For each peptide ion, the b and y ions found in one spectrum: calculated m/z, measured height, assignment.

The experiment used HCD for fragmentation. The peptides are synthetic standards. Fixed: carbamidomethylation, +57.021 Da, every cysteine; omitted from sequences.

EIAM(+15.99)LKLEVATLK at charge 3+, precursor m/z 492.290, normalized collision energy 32
147.11	34 <y1>
243.13	10 <b2>
260.20	25 <y2>
266.18	3 <y5(2+)>
351.70	1 <b6(2+)>
361.24	24 <y3>
387.24	4 <y7(2+)>
432.28	46 <y4>
451.29	23 <y8(2+)>
507.83	25 <y9(2+)>
531.35	44 <y5>
581.35	41 <y10(2+)>
616.87	100 <y11(2+)>
660.39	39 <y6>
673.41	6 <y12(2+)>
702.39	9 <b6>
773.48	51 <y7>
901.57	15 <y8>
1014.66	13 <y9>

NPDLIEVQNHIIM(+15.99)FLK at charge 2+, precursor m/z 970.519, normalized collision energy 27
147.11	12 <y1>
212.10	50 <b2>
260.20	15 <y2>
327.13	27 <b3>
407.27	23 <y3>
440.21	100 <b4>
553.30	46 <b5>
554.30	42 <y4>
637.33	4 <b11(2+)>
667.38	27 <y5>
682.34	50 <b6>
694.37	12 <y11(2+)>
750.92	12 <y12(2+)>
767.39	42 <b13(2+)>
780.47	12 <y6>
781.41	27 <b7>
807.46	23 <y13(2+)>
840.92	19 <b14(2+)>
864.97	31 <y14(2+)>
897.47	8 <b15(2+)>
909.47	12 <b8>
913.50	38 <y15(2+)>
917.53	19 <y7>
1023.51	4 <b9>
1031.57	23 <y8>
1159.63	46 <y9>
1258.70	38 <y10>
1273.65	19 <b11>
1386.74	23 <b12>
1387.74	73 <y11>
1500.82	35 <y12>
1533.77	8 <b13>
1613.91	4 <y13>
1680.84	8 <b14>

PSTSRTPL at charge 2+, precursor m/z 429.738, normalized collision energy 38
132.10	9 <y1>
185.09	9 <b2>
229.15	19 <y2>
330.20	2 <y3>
529.27	2 <b5>
573.34	12 <y5>
674.38	36 <y6>
727.37	3 <b7>
761.42	100 <y7>

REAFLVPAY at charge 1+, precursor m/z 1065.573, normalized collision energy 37
182.08	8 <y1>
253.12	18 <y2>
286.15	31 <b2>
350.17	72 <y3>
449.24	8 <y4>
504.26	56 <b4>
617.34	100 <b5>
716.41	51 <b6>
813.46	8 <b7>
884.50	15 <b8>

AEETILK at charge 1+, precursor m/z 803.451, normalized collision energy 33
147.11	22 <y1>
201.09	64 <b2>
260.20	53 <y2>
330.13	38 <b3>
373.28	26 <y3>
431.18	100 <b4>
474.33	28 <y4>
544.26	28 <b5>
603.37	16 <y5>
657.35	5 <b6>
732.41	3 <y6>

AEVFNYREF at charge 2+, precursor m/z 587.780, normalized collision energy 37
166.09	4 <y1>
201.09	93 <b2>
295.13	1 <y2>
300.16	10 <b3>
451.23	10 <y3>
614.29	24 <y4>
728.34	69 <y5>
875.40	100 <y6>
880.43	1 <b7>
974.47	53 <y7>
1103.52	4 <y8>

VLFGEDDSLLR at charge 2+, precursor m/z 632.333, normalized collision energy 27
175.12	5 <y1>
213.16	57 <b2>
288.20	4 <y2>
360.23	5 <b3>
401.29	2 <y3>
417.25	2 <b4>
488.32	9 <y4>
526.26	59 <y9(2+)>
546.29	1 <b5>
582.80	10 <y10(2+)>
603.35	10 <y5>
718.37	22 <y6>
847.42	16 <y7>
904.44	70 <y8>
1051.51	100 <y9>
1164.59	5 <y10>

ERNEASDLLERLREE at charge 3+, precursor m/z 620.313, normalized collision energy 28
148.06	3 <y1>
286.15	3 <b2>
351.70	11 <y5(2+)>
401.67	3 <b7(2+)>
529.30	100 <y8(2+)>
546.29	3 <y4>
586.82	1 <y9(2+)>
630.33	6 <y10(2+)>
657.33	4 <b11(2+)>
665.85	15 <y11(2+)>
730.37	4 <y12(2+)>
787.39	11 <y13(2+)>
802.33	39 <b7>
915.42	4 <b8>
1157.54	3 <b10>

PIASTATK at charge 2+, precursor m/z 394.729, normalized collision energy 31
147.11	13 <y1>
211.14	20 <b2>
248.16	22 <y2>
282.18	7 <b3>
319.20	12 <y3>
369.21	2 <b4>
420.25	9 <y4>
507.28	19 <y5>
578.31	100 <y6>
691.40	43 <y7>

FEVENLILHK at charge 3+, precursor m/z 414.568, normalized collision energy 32
147.11	30 <y1>
199.13	2 <y3(2+)>
255.67	2 <y4(2+)>
277.12	90 <b2>
284.17	100 <y2>
312.22	2 <y5(2+)>
369.24	2 <y6(2+)>
376.19	24 <b3>
397.26	83 <y3>
433.76	3 <y7(2+)>
483.29	4 <y8(2+)>
505.23	11 <b4>
510.34	53 <y4>
619.27	12 <b5>
623.42	16 <y5>
732.36	7 <b6>
737.47	25 <y6>
866.51	28 <y7>

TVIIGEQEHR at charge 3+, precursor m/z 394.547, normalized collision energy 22
175.12	3 <y1>
201.12	33 <b2>
285.14	1 <y4(2+)>
312.18	4 <y2>
314.21	4 <b3>
378.18	30 <y6(2+)>
434.72	49 <y7(2+)>
441.22	3 <y3>
491.26	100 <y8(2+)>
540.79	6 <y9(2+)>
569.28	6 <y4>
698.32	3 <y5>
755.34	51 <y6>
868.43	5 <y7>

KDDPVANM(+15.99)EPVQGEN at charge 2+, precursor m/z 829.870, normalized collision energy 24
133.06	51 <y1>
244.13	4 <b2>
262.10	10 <y2>
319.12	50 <y3>
359.16	38 <b3>
447.18	77 <y4>
508.72	2 <b9(2+)>
546.25	4 <y5>
555.28	96 <b5>
557.25	6 <b10(2+)>
606.78	7 <b11(2+)>
626.31	71 <b6>
643.30	100 <y6>
670.81	39 <b12(2+)>
699.32	35 <b13(2+)>
740.36	15 <b7>
763.84	88 <b14(2+)>
772.35	20 <y7>
887.39	19 <b8>
919.38	10 <y8>
1016.44	88 <b9>
1033.43	28 <y9>
1104.46	35 <y10>
1113.49	3 <b10>
1203.53	1 <y11>
1212.56	76 <b11>
1300.58	8 <y12>
1340.62	39 <b12>
1397.64	5 <b13>